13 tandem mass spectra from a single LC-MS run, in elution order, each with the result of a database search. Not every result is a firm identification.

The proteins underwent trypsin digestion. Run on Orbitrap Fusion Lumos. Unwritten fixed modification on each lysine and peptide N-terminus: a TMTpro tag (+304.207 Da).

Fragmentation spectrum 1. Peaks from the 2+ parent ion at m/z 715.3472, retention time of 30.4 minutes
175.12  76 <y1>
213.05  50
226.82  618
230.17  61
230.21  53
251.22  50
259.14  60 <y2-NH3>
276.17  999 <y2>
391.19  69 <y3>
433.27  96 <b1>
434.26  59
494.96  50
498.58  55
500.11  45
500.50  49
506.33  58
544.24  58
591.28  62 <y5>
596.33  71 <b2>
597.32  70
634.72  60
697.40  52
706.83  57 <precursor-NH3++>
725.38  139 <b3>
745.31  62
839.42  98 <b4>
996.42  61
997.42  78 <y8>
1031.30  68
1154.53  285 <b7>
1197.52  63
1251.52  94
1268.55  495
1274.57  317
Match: QYQ(+0.98)NAEDTR
Est. probability: 90%
Mods: deamidation on Q3; Formula: C53[13C]7H93N15[15N]2O23; Theoretical neutral mass: 1428.6806 Da; Error: -0.5 ppm; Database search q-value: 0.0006

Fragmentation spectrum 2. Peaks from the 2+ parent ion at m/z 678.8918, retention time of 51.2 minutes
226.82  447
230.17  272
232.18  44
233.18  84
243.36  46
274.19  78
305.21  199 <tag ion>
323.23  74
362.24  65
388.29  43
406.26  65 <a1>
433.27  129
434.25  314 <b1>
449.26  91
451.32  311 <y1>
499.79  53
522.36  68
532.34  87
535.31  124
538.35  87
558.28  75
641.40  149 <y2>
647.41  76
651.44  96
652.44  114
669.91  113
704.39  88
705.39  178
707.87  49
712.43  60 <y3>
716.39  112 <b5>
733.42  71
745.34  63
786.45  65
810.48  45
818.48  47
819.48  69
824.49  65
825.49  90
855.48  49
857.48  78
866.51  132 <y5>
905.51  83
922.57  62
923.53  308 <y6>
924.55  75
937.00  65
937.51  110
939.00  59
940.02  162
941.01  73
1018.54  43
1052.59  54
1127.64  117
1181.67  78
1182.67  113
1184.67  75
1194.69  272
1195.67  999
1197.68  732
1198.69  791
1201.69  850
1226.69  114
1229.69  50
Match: EGPGAW(+3.99)K
Est. probability: 40%

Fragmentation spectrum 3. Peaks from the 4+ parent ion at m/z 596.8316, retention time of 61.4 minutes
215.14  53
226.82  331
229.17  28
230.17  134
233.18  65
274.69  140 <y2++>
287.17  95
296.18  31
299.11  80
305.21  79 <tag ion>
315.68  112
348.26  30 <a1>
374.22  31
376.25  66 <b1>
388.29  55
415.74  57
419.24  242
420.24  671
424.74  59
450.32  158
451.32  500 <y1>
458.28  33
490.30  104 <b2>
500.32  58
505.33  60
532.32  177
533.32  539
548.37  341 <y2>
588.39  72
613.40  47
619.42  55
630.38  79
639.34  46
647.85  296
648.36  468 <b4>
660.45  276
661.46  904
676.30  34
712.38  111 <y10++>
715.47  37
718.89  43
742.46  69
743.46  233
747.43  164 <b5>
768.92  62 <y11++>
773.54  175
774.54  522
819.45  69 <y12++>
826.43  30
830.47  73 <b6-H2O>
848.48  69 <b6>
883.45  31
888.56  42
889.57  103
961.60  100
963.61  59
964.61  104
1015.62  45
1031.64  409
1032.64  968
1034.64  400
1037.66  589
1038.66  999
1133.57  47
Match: ANTGVTLEPINSQNAPK and a sodium ion in place of a proton (+21.982 Da), position not fixed by the fragments
Est. probability: 90%

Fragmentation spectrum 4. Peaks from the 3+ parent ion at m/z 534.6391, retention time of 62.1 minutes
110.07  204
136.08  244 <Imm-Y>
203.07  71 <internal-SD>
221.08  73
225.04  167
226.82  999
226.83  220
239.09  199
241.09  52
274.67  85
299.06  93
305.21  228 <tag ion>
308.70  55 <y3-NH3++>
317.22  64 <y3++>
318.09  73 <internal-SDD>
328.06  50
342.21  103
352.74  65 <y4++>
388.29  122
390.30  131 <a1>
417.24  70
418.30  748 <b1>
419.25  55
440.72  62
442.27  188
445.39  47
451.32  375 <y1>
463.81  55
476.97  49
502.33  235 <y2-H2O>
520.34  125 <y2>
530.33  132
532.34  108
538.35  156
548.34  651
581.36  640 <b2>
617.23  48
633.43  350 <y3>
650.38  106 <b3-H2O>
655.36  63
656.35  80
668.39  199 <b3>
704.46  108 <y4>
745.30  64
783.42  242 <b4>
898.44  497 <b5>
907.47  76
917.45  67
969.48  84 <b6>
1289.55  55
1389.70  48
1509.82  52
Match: LYSDDALS(-18.01)K
Est. probability: 85%
Mods: dehydration on S8; Formula: C60[13C]14H118N12[15N]4O22; Theoretical neutral mass: 1600.8958 Da; Error: -0.2 ppm; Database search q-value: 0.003

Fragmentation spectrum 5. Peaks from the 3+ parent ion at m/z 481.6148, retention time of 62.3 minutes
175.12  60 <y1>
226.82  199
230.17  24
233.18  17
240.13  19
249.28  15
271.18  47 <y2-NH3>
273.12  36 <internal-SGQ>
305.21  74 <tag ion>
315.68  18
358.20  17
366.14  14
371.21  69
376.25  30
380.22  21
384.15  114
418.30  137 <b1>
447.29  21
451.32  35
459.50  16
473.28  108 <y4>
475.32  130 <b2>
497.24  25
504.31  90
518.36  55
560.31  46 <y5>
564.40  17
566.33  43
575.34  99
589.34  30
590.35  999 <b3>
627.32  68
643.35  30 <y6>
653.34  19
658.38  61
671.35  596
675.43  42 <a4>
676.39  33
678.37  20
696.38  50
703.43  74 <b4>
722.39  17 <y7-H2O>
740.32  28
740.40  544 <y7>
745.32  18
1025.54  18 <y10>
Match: LGDLPT(-18.01)SGQIR
Est. probability: 85%
Mods: dehydration on T6; Formula: C57[13C]7H108N16[15N]2O19; Theoretical neutral mass: 1441.8214 Da; Error: +0.8 ppm; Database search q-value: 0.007

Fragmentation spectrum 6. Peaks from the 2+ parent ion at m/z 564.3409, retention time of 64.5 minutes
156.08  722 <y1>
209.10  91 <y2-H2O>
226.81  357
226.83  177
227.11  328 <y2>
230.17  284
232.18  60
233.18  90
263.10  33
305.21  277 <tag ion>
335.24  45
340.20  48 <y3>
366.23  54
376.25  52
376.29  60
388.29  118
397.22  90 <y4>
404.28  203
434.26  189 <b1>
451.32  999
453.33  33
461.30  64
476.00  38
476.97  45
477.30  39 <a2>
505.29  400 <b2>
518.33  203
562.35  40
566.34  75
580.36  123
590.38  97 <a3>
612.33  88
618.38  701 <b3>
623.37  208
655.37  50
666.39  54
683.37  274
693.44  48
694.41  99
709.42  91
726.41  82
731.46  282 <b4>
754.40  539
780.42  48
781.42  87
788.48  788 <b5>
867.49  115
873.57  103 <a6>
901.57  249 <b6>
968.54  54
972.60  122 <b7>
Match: EALIGLAH
Est. probability: 99%
Mods: only the fixed ones; Formula: C45[13C]7H87N11[15N]2O14; Theoretical neutral mass: 1126.6671 Da; Error: +0.1 ppm; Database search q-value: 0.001; Termini: one end was not made by the enzyme

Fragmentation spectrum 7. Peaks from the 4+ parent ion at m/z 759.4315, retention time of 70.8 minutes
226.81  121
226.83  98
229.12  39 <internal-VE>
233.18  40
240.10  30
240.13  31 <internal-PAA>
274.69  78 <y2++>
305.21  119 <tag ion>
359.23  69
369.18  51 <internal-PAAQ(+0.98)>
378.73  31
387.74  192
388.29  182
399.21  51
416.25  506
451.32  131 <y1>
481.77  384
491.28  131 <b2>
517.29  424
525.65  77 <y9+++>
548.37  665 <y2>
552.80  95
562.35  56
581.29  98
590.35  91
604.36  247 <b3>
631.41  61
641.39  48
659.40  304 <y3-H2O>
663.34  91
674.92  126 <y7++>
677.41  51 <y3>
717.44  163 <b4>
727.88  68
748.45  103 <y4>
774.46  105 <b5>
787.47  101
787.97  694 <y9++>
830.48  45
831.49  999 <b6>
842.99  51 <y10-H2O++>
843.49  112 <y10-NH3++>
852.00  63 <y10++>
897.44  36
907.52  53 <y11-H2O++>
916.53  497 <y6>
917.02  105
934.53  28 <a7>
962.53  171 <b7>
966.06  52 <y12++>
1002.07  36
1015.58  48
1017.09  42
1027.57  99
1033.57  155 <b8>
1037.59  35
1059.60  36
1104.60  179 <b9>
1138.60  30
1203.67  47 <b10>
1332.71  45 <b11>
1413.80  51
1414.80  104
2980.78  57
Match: GEILGGMAAVEQPEKPAAQ(+0.98)PK
Est. probability: 99%
Mods: deamidation on Q19; Formula: C116[13C]21H227N27[15N]6O40S; Theoretical neutral mass: 3033.6990 Da; Error: -0.7 ppm; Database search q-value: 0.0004

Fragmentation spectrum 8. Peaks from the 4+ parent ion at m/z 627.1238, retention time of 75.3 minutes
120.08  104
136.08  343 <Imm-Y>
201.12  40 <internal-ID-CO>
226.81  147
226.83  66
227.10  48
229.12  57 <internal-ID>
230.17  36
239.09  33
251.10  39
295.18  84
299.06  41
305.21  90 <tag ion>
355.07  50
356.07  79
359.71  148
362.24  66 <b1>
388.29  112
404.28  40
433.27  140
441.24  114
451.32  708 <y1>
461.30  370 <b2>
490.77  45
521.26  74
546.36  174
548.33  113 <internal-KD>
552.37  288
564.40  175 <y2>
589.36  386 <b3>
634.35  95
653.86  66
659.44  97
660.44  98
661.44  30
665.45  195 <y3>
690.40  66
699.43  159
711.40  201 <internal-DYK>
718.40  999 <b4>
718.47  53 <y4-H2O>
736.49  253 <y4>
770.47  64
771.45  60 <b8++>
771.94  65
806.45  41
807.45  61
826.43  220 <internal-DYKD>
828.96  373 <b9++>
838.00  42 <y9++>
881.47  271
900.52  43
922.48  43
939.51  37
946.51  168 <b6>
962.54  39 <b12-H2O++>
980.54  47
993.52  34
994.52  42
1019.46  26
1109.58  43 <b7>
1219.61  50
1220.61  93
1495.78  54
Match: GVQEIDYKDIATLK
Est. probability: 99%
Mods: only the fixed ones; Formula: C95[13C]21H192N20[15N]6O33; Theoretical neutral mass: 2504.4672 Da; Error: -0.4 ppm; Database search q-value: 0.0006; Termini: one end was not made by the enzyme

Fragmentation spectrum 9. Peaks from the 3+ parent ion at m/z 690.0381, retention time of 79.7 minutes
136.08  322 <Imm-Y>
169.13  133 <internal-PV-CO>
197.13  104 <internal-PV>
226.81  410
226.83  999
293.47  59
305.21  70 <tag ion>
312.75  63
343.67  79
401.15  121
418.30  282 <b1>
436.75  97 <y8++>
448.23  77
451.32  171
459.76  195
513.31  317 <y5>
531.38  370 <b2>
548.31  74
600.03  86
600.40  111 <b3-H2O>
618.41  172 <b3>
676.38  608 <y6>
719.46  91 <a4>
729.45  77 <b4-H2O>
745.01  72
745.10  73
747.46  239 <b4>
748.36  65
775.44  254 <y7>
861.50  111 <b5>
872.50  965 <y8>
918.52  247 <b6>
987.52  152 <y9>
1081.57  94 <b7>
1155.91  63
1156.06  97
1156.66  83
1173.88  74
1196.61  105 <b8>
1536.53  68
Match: LLSENGYDPVYGARPL
Est. probability: 99%
Mods: only the fixed ones; Formula: C88[13C]7H147N21[15N]2O28; Theoretical neutral mass: 2067.0961 Da; Error: -1.8 ppm; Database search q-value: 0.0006; Termini: one end was not made by the enzyme

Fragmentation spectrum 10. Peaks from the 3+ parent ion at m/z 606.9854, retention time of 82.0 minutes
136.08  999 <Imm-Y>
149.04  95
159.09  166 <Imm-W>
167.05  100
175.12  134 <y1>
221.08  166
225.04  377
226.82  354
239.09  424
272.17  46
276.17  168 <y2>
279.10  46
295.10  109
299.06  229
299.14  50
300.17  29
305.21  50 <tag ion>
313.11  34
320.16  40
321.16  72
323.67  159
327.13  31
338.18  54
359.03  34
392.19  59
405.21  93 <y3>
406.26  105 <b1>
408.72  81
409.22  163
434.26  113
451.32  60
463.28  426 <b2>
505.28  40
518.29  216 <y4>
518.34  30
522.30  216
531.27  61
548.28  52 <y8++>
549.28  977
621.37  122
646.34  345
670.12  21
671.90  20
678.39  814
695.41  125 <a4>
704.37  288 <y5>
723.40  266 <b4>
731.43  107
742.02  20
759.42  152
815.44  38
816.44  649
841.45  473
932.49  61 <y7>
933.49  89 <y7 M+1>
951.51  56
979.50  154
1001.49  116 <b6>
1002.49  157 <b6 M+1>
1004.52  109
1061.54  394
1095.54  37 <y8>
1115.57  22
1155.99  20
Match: TGPYYDLWLETR as its M+1 isotope
Est. probability: 99%
Mods: only the fixed ones; Formula: C79[13C]7H125N17[15N]2O24; Theoretical neutral mass: 1816.9320 Da; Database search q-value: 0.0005

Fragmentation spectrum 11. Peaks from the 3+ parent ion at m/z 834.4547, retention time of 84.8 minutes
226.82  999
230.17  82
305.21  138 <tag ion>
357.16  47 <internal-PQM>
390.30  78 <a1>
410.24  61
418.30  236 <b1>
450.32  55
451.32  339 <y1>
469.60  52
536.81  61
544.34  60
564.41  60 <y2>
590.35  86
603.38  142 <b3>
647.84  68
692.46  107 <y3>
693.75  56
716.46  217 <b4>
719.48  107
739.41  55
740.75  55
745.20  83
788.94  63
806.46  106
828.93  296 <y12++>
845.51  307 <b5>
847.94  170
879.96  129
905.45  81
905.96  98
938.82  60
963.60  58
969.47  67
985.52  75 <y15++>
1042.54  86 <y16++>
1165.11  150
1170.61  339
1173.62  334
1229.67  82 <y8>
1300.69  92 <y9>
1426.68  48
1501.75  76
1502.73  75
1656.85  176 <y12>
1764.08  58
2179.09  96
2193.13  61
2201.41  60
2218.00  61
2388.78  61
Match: INALEPQMAALTDDQLK with a sodium ion in place of a proton (+21.982 Da) (unlocalised)
Est. probability: 90%

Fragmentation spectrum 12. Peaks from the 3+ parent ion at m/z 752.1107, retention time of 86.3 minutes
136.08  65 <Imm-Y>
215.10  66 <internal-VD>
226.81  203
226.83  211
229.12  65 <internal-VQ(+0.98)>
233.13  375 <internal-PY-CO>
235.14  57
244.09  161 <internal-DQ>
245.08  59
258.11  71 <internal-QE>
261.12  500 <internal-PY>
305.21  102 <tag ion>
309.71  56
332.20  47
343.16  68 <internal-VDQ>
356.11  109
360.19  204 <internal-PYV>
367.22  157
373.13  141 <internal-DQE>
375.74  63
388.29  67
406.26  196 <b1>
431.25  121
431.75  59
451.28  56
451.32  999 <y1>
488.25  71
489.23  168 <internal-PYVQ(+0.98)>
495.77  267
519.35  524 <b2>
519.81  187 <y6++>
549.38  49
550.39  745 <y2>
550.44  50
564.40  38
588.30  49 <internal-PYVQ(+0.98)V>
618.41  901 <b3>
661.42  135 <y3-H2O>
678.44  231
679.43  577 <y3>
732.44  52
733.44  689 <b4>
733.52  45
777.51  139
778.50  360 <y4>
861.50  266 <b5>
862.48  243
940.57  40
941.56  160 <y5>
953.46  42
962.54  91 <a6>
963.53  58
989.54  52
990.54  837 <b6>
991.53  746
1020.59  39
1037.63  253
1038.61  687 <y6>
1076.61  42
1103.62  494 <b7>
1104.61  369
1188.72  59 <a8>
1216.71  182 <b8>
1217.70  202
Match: TIVDQELLPYVQ(+0.98)VK
Est. probability: 95%
Mods: deamidation on Q12; Formula: C92[13C]14H174N18[15N]4O30; Theoretical neutral mass: 2253.3117 Da; Error: -0.6 ppm; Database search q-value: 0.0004

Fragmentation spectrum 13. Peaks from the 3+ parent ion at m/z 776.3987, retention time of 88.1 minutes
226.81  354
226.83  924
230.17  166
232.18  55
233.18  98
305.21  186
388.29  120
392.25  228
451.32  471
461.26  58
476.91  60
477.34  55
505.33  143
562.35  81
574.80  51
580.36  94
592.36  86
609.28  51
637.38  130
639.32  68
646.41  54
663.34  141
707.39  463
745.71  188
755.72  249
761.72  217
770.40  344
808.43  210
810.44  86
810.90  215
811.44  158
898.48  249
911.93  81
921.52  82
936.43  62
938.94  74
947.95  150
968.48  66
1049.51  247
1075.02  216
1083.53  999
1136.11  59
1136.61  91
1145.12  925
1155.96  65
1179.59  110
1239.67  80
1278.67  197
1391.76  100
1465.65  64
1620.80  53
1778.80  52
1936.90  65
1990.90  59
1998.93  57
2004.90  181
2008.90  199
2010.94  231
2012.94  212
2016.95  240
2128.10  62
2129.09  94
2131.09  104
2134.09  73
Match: unknown